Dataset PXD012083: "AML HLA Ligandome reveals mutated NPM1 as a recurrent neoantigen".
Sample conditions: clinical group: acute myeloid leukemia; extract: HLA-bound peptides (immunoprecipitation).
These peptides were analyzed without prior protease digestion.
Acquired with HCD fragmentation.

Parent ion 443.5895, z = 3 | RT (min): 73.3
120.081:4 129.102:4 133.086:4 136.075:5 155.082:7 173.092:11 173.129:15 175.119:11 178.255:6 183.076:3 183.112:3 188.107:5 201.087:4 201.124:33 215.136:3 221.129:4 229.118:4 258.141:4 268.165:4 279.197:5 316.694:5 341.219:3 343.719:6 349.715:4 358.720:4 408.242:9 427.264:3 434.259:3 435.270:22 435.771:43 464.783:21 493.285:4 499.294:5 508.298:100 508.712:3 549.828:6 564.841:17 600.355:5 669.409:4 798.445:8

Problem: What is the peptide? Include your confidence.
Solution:
#1 EAISLEEIRIR	99%

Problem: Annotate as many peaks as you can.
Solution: a2 173.092, IS-CO internal 173.129, y1 175.119, b2-H2O 183.076, IS-H2O internal 183.112, b2 201.087, IS internal 201.124, y4 2+ 279.197, y5 2+ 343.719, y6 2+ 408.242, y7 2+ 464.783, y8-H2O 2+ 499.294, y8 2+ 508.298, y9 2+ 564.841, y10 2+ 600.355, y5-NH3 669.409, y6-NH3 798.445

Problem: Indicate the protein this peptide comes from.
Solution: DNA-dependent protein kinase catalytic subunit (PRKDC, P78527), residues 844 to 854.